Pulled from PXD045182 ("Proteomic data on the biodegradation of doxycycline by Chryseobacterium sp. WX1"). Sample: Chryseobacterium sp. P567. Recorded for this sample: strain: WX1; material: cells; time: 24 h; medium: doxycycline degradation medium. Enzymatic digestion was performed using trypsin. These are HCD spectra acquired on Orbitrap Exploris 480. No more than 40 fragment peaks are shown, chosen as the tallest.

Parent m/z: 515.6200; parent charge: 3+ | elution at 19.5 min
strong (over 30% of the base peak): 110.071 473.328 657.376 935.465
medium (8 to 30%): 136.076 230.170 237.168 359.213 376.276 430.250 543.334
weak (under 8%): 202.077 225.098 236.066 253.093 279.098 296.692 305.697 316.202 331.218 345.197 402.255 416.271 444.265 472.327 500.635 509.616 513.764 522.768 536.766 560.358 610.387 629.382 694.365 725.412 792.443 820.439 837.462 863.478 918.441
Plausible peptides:
1. [TMT6plex]-EALNYDHPK[TMT6plex] (almost certain)
PTMs: a TMT 6/10/11-plex tag on the N-terminus and a TMT 6/10/11-plex tag on K9
Calculated monoisotopic mass: 1543.8400 Da
Error: -1.2 ppm
Explained intensity: 91%
Backbone bonds with an ion: 8 of 8
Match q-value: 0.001
Measured neutral mass: 1543.838 Da
Peaks accounted for: 473.328 is y2, 110.071 is immonium H, 935.465 is b6, 657.376 is b4, 136.076 is immonium Y, 430.250 is b2, 230.170 is tag ion, 376.276 is y1, 543.334 is b3, 237.168 is y2^2, 359.213 is b1, 536.766 is b7^2, 305.697 is y3^2, 820.439 is b5, 509.616 is prec-H2O^3, 610.387 is y3, 402.255 is a2, 225.098 is int(DH-CO), 918.441 is b6-NH3, 792.443 is a5, 253.093 is int(DH), 629.382 is a4, 725.412 is y4, 279.098 is int(YD), 331.218 is a1